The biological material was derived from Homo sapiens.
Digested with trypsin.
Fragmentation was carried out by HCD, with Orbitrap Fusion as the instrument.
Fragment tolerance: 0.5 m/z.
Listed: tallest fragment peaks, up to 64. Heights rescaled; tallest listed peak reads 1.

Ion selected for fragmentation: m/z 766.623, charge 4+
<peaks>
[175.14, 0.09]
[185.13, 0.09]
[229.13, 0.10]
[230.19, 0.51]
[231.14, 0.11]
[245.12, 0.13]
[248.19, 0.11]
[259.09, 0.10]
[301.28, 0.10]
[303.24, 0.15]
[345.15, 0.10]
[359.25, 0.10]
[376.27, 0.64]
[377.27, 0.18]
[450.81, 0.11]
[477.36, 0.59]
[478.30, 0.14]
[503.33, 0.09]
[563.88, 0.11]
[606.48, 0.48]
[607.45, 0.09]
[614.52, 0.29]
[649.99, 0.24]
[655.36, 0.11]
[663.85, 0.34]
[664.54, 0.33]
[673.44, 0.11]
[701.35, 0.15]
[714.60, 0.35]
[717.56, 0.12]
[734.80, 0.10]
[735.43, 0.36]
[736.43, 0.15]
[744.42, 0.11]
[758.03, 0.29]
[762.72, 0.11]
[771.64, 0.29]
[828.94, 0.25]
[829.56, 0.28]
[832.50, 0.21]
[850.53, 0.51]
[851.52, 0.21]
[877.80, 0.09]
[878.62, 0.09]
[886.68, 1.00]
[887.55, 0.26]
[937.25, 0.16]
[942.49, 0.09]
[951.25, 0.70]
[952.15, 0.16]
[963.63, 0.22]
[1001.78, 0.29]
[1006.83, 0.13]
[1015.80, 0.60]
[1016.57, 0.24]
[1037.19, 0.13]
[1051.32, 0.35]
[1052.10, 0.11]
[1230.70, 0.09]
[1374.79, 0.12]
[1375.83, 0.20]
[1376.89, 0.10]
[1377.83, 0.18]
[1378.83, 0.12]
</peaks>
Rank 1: [TMT6plex]-ASNGNARPETVTNDDEEALDEETK[TMT6plex]
How sure: 0.99
Elemental formula: C119[13C]8H205N33[15N]2O52; Monoisotopic mass: 3062.4682 Da; Intensity explained: 59%; Bond coverage: 19 of 23; Taxon: Homo sapiens; Observed mass: 3062.463 Da; Residues whose order the peaks leave open: S2-N5, P8-E9
Ions assigned: 886.68: b15++, 951.25: b16++, 376.27: y1, 1015.80: b17++, 477.36: y2, 850.53: y5, 606.48: y3, 735.43: y4, 1051.32: b18++, 714.60: b12++, 663.85: b11++, 771.64: b13++, 614.52: b10++, 828.94: b14++, 963.63: y6, 851.52: y5 M+1, 832.50: y5-H2O, 377.27: y1 M+1, 736.43: y4 M+1, 478.30: y2 M+1, 744.42: b6, 450.81: b7++, 563.88: b9++, 655.36: b5-H2O, 673.44: b5, 301.28: b1, 607.45: y3 M+1